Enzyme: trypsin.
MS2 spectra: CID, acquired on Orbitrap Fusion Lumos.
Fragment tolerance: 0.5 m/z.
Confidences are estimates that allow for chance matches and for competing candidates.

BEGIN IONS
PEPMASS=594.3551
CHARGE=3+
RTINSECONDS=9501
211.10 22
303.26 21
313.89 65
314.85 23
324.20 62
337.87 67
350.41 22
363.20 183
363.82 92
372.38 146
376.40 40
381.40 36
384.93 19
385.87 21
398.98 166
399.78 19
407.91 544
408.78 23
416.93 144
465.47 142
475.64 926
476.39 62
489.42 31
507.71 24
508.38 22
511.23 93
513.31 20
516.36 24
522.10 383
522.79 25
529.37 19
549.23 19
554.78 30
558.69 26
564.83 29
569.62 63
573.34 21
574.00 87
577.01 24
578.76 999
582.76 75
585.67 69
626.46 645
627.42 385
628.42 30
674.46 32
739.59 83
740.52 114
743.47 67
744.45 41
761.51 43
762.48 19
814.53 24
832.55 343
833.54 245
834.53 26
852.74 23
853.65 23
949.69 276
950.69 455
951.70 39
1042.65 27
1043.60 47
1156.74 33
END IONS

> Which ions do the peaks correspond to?
303.26 -> y2 | 529.37 -> y4 | 626.46 -> y5 | 313.89 -> y5²⁺ | 739.59 -> y6 | 852.74 -> y7 | 949.69 -> y8 | 475.64 -> y8²⁺ | 511.23 -> y9²⁺ | 516.36 -> b3 | 573.34 -> b4 | 674.46 -> b5 | 761.51 -> b6 | 832.55 -> b7 | 416.93 -> b7²⁺ | 465.47 -> b8²⁺ | 1042.65 -> b9 | 522.10 -> b9²⁺ | 578.76 -> b10²⁺ | 743.47 -> b6-H2O | 814.53 -> b7-H2O | 407.91 -> b7-H2O²⁺ | 762.48 -> b6 M+1

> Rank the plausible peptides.
- [TMT6plex]-SAQGTSAPLLPLLQR, 0.99

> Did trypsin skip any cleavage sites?
Zero missed sites.

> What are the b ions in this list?
b3, b4, b5, b6, b7, b8, b9 and b10.

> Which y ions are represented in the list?
y2, y4, y5, y6, y7, y8 and y9.